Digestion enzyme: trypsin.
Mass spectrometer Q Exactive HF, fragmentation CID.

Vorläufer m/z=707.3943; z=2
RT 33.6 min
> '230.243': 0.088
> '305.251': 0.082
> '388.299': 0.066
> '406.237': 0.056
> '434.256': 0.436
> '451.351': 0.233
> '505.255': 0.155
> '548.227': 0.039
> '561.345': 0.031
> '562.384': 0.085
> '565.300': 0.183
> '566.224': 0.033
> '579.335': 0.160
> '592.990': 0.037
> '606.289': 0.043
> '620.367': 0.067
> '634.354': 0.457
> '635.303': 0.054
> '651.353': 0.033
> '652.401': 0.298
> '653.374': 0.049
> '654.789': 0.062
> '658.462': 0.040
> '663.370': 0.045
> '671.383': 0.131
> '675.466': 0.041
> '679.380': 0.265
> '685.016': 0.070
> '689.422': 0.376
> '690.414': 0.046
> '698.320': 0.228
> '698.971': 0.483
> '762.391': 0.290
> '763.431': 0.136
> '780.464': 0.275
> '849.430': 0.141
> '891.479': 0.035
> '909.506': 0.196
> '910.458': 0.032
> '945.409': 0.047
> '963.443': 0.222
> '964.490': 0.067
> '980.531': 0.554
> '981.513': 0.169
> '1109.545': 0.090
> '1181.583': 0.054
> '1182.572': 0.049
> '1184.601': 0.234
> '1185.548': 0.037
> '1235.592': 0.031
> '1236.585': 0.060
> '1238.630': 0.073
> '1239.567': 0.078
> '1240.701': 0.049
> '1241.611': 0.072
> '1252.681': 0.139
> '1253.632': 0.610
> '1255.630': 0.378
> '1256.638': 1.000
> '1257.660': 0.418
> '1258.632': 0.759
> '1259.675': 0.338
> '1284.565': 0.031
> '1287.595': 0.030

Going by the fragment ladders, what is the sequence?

Precursor: m/z 707.3943; charge: 2+; neutral mass: 1412.774 Da.

y ladder from the C-terminus, baseline water + proton = 19.018:
y? 652.401: +633.383 = a gap, left open
y? 780.464: +128.063 = Q
y? 909.506: +129.042 = E
y? 980.531: +71.025 = A
Last y ion to MH+: 433.25 = E with the terminal +304.21

The b ladder begins at 1.007 (a proton) and is read from the N-terminus:
b1 434.256: +433.249 = E with the terminal +304.21
b3 634.354: +200.098 = possibly A + E, or L/I + S, or T + V
b5 849.430: +215.076 = possibly N + T, or Q + S
Taking water and the last b ion from MH+ leaves 546.34 = possibly K(+304.21) + N

Given the precursor mass, the b ion at 849.430 and the y ion at 652.401 break bonds that are 87.04 apart: S

What the steps support is (tmtpro)-EAEQS<gap 546.34>; they leave the rest open.

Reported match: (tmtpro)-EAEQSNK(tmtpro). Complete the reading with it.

NK(tmtpro) weighs 546.345, for the gap of 546.34.
The whole peptide comes to 1412.776 Da, against 1412.774 measured.

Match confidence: 0.99
Fragment matches: 434.256 b1; 634.354 b3; 652.401 y3; 762.391 b4; 763.431 y4-NH3; 780.464 y4; 849.430 b5; 891.479 y5-H2O; 909.506 y5; 963.443 b6; 980.531 y6